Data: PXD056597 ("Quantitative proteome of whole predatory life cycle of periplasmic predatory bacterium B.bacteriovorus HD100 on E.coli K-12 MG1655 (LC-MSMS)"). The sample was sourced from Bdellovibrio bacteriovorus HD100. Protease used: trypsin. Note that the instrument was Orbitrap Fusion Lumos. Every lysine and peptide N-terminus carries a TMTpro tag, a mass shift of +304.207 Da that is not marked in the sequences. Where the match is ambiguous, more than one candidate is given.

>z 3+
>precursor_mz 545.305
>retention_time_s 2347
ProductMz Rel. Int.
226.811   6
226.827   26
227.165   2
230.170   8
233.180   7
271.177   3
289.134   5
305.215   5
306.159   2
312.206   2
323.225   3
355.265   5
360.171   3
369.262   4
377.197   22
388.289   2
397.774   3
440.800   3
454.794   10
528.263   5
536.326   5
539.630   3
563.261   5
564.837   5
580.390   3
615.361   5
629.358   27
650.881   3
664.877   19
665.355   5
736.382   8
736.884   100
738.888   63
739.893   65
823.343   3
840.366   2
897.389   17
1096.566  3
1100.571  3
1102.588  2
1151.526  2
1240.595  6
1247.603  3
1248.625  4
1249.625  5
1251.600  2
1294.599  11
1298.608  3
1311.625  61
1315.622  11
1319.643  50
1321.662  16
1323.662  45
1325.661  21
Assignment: KGNYGEAMR
Probability correct: 99%
Alternative assignments: none in contention
Mods: only the fixed ones | Molecular formula: C58[13C]14H118N16[15N]4O20S | Theoretical neutral mass: 1632.8903 Da | Share of listed intensity explained: 20% | Source protein: Uncharacterized protein (Bd3119, Q6MIN4) | Taxon: Bdellovibrio bacteriovorus | Neutral mass: 1632.893 Da
Peaks accounted for:
289.13 y2-NH3
305.22 intact tag
306.16 y2
360.17 y3-NH3
369.26 b1(2+)
377.20 y3
397.77 b2(2+)
454.79 b3(2+)
536.33 b4(2+)
539.63 p-NH3(3+)
563.26 y5
564.84 b5(2+)
629.36 b6(2+)
664.88 b7(2+)
823.34 y7-NH3
840.37 y7
897.39 y8